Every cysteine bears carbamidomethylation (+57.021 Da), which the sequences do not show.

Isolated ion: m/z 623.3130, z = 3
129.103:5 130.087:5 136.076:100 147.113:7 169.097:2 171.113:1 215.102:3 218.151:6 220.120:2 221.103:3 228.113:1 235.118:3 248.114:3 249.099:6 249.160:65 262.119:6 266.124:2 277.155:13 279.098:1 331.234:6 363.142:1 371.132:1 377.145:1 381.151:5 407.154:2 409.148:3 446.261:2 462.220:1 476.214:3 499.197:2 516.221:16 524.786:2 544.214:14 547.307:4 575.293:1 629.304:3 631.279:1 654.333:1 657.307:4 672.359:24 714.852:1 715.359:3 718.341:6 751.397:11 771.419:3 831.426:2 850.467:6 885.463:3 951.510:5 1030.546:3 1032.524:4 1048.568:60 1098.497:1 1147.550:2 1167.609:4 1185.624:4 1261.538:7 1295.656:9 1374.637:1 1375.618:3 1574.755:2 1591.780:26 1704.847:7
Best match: YLYDQHPTVGFTDLAK 0.99
Modified residues: none
Molecular formula: C87H126N20O26
Calculated monoisotopic mass: 1866.9152 Da
Precursor mass error: +1.0 ppm
Explained intensity: 75%
Bond coverage: 13 of 15
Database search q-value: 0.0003
Measured neutral mass: 1866.917 Da
Residues whose order the peaks leave open: D4-Q5, G10-F11
Ions assigned: {"136.076": "Y immonium", "249.160": "a2", "1048.568": "y10", "1591.780": "y14", "544.214": "internal YDQH", "277.155": "b2", "751.397": "y7", "1295.656": "y12-H2O", "1704.847": "y15", "147.113": "y1", "218.151": "y2", "331.234": "y3", "850.467": "y8", "381.151": "internal DQH", "130.087": "y1-NH3", "129.103": "y1-H2O", "951.510": "y9", "1167.609": "y11-H2O", "1185.624": "y11", "547.307": "y5", "1030.546": "y10-H2O", "235.118": "internal HP", "407.154": "internal YDQ", "524.786": "y10²⁺", "446.261": "y4", "266.124": "internal QH", "1574.755": "y14-NH3", "279.098": "internal YD", "714.852": "y13²⁺"}

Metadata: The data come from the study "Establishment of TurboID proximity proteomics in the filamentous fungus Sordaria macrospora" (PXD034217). The sample under study is from Sordaria macrospora. The sample: material: mycelium; medium: Sordaria Westergaard's medium with 50 nM biotin and 40 mg/L arginine; time: 4 days growth; treatment: biotin boost 10 µM, 30 min; extract: biotin affinity purification (Strep-Tactin). The proteins had been digested by trypsin. Mass spectrometer used: Q Exactive HF. Where isotope peaks gave a fragment's charge, it was converted to its singly charged m/z.